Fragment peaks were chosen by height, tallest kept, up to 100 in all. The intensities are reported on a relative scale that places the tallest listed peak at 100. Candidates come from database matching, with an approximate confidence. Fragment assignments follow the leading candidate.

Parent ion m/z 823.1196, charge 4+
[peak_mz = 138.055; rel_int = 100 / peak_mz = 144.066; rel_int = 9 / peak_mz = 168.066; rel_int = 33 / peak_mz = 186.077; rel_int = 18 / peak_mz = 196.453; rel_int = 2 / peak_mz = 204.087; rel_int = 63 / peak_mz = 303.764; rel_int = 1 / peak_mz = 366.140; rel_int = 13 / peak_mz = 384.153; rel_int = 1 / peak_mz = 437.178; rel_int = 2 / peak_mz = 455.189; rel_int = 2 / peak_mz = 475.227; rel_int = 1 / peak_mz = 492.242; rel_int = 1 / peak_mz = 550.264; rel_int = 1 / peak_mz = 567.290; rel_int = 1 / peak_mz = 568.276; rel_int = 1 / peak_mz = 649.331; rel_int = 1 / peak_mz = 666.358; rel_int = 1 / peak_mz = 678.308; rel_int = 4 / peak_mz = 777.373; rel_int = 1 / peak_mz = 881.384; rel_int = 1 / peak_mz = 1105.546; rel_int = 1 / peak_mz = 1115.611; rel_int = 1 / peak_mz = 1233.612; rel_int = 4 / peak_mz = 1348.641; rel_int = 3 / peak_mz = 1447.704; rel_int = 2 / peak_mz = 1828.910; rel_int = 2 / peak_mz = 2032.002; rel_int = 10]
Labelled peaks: no assignments
Plausible peptides: none found
Observed mass: 3288.449 Da

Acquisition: The sample was obtained from Equus caballus. Experimental condition: material: dental pulp of cheek tooth; extract: guanidine hydrochloride extract. The proteins had been digested by trypsin. Data acquired on Q Exactive HF.